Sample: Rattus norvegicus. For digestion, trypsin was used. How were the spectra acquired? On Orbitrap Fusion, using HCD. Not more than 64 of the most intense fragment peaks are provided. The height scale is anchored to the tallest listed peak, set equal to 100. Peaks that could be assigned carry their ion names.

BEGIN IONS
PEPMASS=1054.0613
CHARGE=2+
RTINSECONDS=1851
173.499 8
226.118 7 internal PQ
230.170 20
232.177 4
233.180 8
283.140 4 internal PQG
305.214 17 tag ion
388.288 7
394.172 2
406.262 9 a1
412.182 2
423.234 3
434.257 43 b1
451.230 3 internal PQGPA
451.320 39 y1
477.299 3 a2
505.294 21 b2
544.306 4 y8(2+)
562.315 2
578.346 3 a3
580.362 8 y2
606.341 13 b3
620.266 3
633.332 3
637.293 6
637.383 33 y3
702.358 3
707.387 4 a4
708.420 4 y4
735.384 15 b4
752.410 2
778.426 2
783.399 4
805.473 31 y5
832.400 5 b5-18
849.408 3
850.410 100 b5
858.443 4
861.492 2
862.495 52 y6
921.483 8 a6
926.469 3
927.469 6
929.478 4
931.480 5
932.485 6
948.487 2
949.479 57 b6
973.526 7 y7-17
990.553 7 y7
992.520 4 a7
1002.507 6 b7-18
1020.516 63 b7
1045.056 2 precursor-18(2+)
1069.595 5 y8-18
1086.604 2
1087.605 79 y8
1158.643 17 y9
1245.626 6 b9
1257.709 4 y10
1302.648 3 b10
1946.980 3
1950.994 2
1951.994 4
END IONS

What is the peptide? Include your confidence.
  [TMTpro]-EATEDVAPQGPAGEK[TMTpro] - 99%

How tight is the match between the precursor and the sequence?
Theoretical m/z 1054.0618; mass error -0.5 ppm.